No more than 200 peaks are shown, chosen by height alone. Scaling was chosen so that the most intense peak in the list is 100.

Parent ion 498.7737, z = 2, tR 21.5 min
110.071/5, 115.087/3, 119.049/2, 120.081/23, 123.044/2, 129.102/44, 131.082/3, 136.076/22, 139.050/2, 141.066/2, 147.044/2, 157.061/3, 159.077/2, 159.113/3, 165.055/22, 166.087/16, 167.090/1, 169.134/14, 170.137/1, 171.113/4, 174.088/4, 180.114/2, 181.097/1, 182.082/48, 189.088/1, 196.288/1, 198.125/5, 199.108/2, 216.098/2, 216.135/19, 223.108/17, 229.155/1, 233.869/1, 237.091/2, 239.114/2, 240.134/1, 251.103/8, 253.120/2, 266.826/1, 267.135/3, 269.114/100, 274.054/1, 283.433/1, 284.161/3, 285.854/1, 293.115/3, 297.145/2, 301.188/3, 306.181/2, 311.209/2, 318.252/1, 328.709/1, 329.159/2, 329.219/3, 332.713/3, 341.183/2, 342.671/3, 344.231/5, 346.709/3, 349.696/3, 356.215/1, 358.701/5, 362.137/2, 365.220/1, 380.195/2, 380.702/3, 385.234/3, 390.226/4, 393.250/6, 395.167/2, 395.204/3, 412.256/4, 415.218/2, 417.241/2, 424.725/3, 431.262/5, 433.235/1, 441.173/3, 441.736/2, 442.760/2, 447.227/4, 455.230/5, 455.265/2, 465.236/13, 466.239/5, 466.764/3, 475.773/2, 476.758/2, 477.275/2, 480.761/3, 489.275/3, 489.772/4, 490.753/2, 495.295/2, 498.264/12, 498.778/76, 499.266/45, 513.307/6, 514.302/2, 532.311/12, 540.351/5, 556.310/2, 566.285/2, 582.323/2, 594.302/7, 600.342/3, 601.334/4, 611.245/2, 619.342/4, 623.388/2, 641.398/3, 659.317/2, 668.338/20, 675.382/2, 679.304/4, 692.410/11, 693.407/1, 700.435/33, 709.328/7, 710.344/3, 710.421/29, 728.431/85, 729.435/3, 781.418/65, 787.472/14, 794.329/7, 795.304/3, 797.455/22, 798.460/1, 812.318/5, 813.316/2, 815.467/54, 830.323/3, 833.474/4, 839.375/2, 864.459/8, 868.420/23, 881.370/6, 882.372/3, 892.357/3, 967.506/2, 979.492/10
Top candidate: SKKSTPVSY (prob. 0.99)
Monoisotopic mass: 995.5288 Da; Precursor mass error: +4.1 ppm; Cleavages seen: 6 of 8; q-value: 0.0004
Marked peaks: 182.082: y1 | 269.114: y2 | 465.236: y4 | 566.285: y5 | 781.418: y7 | 216.135: b2 | 344.231: b3 | 431.262: b4 | 532.311: b5 | 728.431: b7 | 815.467: b8 | 251.103: y2-H2O | 447.227: y4-H2O | 198.125: b2-H2O | 199.108: b2-NH3 | 514.302: b5-H2O | 306.181: b6-H2O^2+ | 710.421: b7-H2O | 797.455: b8-H2O | 700.435: a7 | 787.472: a8 | 489.772: precursor-H2O^2+ | 189.088: int(ST) | 284.161: int(PVS) | 136.076: imm. Y | 466.239: y4 isotope | 729.435: b7 isotope | 798.460: b8-H2O isotope

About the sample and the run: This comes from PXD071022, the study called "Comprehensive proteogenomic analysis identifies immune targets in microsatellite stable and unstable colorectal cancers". Sample from Homo sapiens. Which protease was used? None; the peptides were measured undigested. What were the spectra measured on? Orbitrap Ascend.